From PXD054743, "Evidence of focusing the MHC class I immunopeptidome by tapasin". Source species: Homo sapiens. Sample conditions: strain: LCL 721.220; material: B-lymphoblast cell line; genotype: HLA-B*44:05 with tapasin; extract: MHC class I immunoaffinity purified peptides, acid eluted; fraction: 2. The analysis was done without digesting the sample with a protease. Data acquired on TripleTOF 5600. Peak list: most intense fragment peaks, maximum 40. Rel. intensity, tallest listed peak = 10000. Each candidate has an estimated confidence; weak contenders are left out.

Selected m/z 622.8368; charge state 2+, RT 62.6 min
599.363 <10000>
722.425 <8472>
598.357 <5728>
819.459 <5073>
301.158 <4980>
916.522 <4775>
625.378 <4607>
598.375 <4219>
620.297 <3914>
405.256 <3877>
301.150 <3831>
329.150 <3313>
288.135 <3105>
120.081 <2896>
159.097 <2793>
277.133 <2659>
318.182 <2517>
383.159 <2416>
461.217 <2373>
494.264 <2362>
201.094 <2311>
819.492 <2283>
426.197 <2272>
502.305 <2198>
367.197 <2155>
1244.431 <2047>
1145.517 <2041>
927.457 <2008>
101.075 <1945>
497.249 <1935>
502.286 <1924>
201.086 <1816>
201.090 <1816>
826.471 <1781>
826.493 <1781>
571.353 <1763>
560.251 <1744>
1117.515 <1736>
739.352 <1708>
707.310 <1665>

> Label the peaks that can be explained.
y2 at 318.182, y5 at 625.378, y6 at 722.425, y7 at 819.492, y8 at 916.522, b2 at 201.086, b3 at 329.150, b4 at 426.197, b6 at 620.297, a3 at 301.150, int PPPPL at 502.305

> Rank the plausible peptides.
AEQPPPPPLWI, 0.99

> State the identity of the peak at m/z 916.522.
The annotation at m/z 916.522 is y8, which stands for the last 8 residues (PPPPPLWI), charge 1+.

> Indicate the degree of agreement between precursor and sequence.
The theoretical value, m/z 622.8373, yields a relative error of -0.9 ppm.